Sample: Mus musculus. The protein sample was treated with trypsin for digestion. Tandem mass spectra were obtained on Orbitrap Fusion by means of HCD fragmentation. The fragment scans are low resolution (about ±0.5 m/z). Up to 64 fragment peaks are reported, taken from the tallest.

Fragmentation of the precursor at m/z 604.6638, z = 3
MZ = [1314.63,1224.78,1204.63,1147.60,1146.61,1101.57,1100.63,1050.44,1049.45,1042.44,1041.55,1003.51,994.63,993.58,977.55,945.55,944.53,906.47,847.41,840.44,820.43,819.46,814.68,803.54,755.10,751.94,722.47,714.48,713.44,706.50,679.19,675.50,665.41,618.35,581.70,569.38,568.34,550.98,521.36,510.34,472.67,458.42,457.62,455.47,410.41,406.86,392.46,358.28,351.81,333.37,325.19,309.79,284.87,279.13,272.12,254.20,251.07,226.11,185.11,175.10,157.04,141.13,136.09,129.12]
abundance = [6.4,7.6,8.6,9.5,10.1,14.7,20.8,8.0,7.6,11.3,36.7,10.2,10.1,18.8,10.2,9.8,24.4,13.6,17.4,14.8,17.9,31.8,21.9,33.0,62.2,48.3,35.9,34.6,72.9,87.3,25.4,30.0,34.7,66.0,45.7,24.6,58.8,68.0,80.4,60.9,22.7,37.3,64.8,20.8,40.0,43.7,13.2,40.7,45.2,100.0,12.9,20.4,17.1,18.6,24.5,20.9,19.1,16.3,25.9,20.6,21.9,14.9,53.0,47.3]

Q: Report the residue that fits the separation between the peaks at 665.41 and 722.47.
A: Delta = 57.06; match: glycine (G) (residue mass 57.02).

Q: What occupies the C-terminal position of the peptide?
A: Arginine (R).

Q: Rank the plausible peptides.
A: SPSLAGKAPPSPGPPAAPGR (0.99)

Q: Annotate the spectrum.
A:
157.04: a(2) or y(1)-H2O
175.10: y(1)
185.11: b(2)
254.20: b(3)-H2O
272.12: b(3)
284.87: y(6)(2+)
333.37: y(7)(2+)
410.41: y(9)(2+)
550.98: y(12)(2+)
568.34: y(6)
569.38: y(6) isotope
665.41: y(7)
679.19: y(15)(2+)
722.47: y(8)
814.68: y(18)(2+)
819.46: y(9)
820.43: y(9) isotope
906.47: y(10) or b(10)
993.58: b(11)
994.63: b(11) isotope
1003.51: y(11)
1100.63: y(12)
1101.57: y(12) isotope

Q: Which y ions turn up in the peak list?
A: y1, y6, y7, y8, y9, y11, y12, y15 and y18.

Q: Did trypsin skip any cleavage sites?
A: After K7; 1 in total.

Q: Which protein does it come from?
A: Microtubule cross-linking factor 1 (Mtcl1, Q3UHU5), residues 74 to 93.

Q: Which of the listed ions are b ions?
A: b2, b3 and b11.